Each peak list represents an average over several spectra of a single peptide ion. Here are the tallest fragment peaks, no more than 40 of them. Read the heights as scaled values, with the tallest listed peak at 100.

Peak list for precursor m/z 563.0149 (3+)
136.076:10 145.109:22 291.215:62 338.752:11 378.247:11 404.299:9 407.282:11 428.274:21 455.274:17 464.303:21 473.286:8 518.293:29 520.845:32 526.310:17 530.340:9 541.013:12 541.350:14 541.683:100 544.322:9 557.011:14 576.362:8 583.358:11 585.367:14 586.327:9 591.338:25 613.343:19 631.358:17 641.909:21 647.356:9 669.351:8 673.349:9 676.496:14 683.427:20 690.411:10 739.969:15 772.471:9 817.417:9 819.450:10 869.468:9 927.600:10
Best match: (+144.10)-IM(+15.99)IEIGGHIK(+144.10)K(+144.10) (confident)
Modified residues: an iTRAQ 4-plex tag on the N-terminus, oxidation on M2, an iTRAQ 4-plex tag on K10 and an iTRAQ 4-plex tag on K11 | Theoretical neutral mass: 1686.0228 Da | Explained intensity: 55% | Bond coverage: 7 of 10 | Order taken from the database: I1-M2, I9-K10
Fragment assignments: [(145.109, "intact tag"), (291.215, "y1"), (338.752, "y3 2+"), (407.282, "y4 2+"), (428.274, "y9 3+"), (464.303, "y6 2+"), (520.845, "y7 2+"), (541.683, "p-CH4SO 3+"), (557.011, "p-H2O 3+"), (576.362, "y8-H2O 2+"), (583.358, "b4-CH4SO"), (585.367, "y8 2+"), (641.909, "y9 2+"), (647.356, "b4"), (676.496, "y3"), (927.600, "y6")]

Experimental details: The sample comes from Plasmodium falciparum. Spectra were acquired by HCD fragmentation.